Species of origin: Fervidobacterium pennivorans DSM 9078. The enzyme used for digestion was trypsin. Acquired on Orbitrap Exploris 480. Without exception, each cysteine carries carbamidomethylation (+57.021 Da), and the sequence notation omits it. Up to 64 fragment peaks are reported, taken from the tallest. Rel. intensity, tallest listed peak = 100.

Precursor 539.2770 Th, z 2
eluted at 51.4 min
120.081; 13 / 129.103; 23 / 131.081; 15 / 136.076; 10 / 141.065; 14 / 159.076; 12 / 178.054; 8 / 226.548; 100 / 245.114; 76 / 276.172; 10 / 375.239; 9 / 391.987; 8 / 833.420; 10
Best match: FKVTEIDPE
ID confidence: low, 60%
Identified fragments: 120.08 immonium F | 245.11 y2 | 276.17 b2 | 375.24 b3